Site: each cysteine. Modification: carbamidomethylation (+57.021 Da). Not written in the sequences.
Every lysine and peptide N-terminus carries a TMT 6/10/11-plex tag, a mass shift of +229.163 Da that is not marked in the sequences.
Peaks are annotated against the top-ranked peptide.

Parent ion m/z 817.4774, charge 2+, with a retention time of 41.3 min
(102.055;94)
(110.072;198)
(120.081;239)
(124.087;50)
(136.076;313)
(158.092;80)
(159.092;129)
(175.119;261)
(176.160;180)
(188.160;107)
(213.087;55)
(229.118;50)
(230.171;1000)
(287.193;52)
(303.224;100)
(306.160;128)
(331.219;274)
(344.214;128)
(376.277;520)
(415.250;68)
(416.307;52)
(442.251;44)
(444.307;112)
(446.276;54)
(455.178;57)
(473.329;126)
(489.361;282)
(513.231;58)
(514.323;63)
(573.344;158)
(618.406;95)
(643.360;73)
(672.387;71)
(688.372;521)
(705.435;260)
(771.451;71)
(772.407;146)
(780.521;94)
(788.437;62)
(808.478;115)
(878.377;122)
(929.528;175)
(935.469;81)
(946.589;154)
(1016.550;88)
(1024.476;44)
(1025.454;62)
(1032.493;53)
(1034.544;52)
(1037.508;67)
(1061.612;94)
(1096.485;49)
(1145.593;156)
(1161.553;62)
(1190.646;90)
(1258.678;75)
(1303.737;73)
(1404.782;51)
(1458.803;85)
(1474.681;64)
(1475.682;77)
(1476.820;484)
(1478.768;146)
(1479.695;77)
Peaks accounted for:
y1 +K	376.277
y2 +L	489.361
y3 +E	618.406
y4 +S	705.435
y6 +QL	946.589
y7 +D	1061.612
y8 +E	1190.646
y9 +L	1303.737
b1 +T	331.219
b2 +L	444.307
b3 +E	573.344
b4 +D	688.372
b6 +QL	929.528
b7 +S	1016.550
b8 +E	1145.593
b9 +L	1258.678
y9-H2O 2+	643.360
a1	303.224
a2	416.307
p-H2O 2+	808.478
Imm-E	102.055
tag ion	230.171
Rank 1: TLEDQLSELK, possible / TLEDQLSEIK, possible

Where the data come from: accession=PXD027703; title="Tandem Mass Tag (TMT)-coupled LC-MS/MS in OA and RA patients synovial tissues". Sample organism: Homo sapiens. Recorded for this sample: run type: fraction series; material: synovial tissue; mixed groups: rheumatoid arthritis pools and osteoarthritis pools; extract: high pH reversed-phase peptide fraction. Protease for the digest: trypsin. Peptides were fragmented with HCD and the spectra were recorded on Q Exactive.